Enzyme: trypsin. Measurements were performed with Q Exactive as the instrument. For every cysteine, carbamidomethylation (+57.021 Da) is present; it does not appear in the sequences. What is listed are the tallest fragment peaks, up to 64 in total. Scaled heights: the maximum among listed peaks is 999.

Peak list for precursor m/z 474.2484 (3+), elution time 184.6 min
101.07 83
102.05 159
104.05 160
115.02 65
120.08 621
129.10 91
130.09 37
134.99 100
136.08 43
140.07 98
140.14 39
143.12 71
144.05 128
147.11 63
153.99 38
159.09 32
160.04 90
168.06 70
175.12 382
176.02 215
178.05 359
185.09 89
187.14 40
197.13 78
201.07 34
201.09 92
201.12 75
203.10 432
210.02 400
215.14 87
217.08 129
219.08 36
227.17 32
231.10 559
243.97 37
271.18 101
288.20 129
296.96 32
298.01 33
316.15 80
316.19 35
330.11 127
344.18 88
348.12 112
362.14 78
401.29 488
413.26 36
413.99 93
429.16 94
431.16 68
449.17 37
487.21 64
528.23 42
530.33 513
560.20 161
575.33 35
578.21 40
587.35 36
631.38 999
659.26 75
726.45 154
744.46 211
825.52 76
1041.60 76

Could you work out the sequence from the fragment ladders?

With a charge of 3+, the precursor at m/z 474.2484 amounts to 1419.723 Da as a neutral molecule.

y fragments, read from the C-terminus, starting with one water and one proton (19.018):
y1 175.12: +156.10 = R
y2 288.20: +113.08 = L/I
y3 401.29: +113.09 = L/I
y4 530.33: +129.04 = E
y5 631.38: +101.05 = T
y6 744.46: +113.08 = L/I
From the last y ion to the intact peptide (MH+): 676.27 = a gap, not read here

b ions, from the N-terminus, starting at a proton (1.007):
b2 231.10: +230.09 = a gap (could be E + T, or M + V, in either order)
b3 362.14: +131.04 = M
b4 449.17: +87.03 = S
b5 578.21: +129.04 = E

Given the precursor mass, the b ion at 578.21 and the y ion at 744.46 break bonds that are 99.07 apart: V

Partial sequence: <230.09>MSEVLTELLR. Mass does not tell L from I, so L stands for either.

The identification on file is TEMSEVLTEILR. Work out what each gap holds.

230.09: TE, 230.090 by calculation
Peptide mass: 1419.728 Da (calculated).

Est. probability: 99%
Peak labels: y(1) at 175.12 | y(2) at 288.20 | y(3) at 401.29 | y(4) at 530.33 | y(5) at 631.38 | y(5)^2 at 316.19 | y(6) at 744.46 | b(2) at 231.10 | b(3) at 362.14 | b(4) at 449.17 | b(5) at 578.21 | y(2)-NH3 at 271.18 | y(6)-H2O at 726.45 | y(7)-H2O at 825.52 | y(7)-H2O^2 at 413.26 | y(9)-H2O at 1041.60 | b(4)-H2O at 431.16 | b(5)-H2O at 560.20 | b(6)-H2O at 659.26 | a(2) at 203.10 | int(LT-CO) at 187.14 | int(LT-H2O) at 197.13 | int(MS-H2O) at 201.07 | int(LT) at 215.14 | int(SE) at 217.08 | int(MS) at 219.08 | int(IL) at 227.17 | int(SEV) at 316.15 | int(EMS-H2O) at 330.11 | int(LTE) at 344.18 | int(EMS) at 348.12 | imm. E at 102.05 | imm. M at 104.05